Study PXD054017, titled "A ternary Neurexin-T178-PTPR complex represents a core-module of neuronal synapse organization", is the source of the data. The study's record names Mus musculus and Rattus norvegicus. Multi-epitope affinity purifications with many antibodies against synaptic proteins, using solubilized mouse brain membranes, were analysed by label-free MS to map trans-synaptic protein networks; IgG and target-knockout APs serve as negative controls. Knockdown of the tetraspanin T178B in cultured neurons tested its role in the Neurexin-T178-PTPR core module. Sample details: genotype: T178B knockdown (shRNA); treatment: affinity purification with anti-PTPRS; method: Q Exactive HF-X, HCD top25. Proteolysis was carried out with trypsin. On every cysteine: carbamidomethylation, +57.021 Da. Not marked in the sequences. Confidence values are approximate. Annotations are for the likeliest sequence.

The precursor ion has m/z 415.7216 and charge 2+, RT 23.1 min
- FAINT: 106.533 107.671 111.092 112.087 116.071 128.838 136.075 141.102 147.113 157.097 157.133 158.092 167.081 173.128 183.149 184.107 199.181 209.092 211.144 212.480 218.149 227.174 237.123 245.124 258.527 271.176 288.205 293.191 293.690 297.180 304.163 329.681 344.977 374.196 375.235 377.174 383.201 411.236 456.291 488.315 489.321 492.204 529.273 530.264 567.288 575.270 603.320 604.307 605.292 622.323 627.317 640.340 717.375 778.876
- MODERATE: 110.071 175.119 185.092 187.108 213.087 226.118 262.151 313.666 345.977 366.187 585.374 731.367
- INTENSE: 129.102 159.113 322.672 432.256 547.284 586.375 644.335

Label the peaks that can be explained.
imm(R-NH3): 112.087
internal SP-CO: 157.097
y1-NH3: 158.092
a2: 159.113
internal SP-H2O: 167.081
y1: 175.119
internal SP: 185.092
b2: 187.108
internal PD: 213.087
y2-NH3: 271.176
y2: 288.205
y6-H2O^2: 313.666
y6^2: 322.672
y7^2: 366.187
y3: 375.235
y4: 432.256
y5-H2O: 529.273
y5: 547.284
y6: 644.335
y7: 731.367

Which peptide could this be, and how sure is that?
VSPDGSLR - 99%

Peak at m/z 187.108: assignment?
The peak at m/z 187.108 is b2: the first 2 residues (VS), charge 1+.

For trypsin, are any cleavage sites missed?
Count: 0.